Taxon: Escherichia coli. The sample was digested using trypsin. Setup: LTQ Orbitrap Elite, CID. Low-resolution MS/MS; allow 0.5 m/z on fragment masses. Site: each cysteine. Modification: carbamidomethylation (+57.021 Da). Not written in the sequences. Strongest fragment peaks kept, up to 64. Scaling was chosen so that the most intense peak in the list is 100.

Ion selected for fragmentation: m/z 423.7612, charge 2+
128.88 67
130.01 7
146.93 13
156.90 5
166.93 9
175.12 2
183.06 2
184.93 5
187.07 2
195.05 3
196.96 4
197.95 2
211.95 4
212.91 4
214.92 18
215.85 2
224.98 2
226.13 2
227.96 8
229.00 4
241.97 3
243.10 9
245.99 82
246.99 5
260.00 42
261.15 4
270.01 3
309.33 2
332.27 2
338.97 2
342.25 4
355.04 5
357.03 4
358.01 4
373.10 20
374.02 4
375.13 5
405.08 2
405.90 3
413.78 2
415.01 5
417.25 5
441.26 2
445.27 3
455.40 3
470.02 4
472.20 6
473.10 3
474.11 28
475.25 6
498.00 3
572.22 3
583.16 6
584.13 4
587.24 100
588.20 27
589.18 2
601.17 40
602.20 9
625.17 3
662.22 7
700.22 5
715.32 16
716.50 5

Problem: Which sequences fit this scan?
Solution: MKIVEVK 99%

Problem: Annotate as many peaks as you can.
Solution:
587.24  y5
245.99  y2
128.88  y1-H2O
260.00  b2
601.17  b5
474.11  y4
588.20  y5 iso1
373.10  b3
715.32  y6
146.93  y1
602.20  b5 iso1
243.10  b2-NH3
472.20  b4
583.16  b5-H2O
475.25  y4 iso1
716.50  y6 iso1
355.04  b3-H2O
700.22  b6
375.13  y3
357.03  y3-H2O
374.02  b3 iso1
241.97  b2-H2O

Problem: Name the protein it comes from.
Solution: Uracil phosphoribosyltransferase (upp, P0A8F2), residues 1 to 7.

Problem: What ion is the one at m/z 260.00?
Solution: The peak at m/z 260.00 belongs to b2, i.e. the first 2 residues (MK), charge 1+.

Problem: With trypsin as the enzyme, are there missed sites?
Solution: Missed cleavages: 1; C-terminal to K2.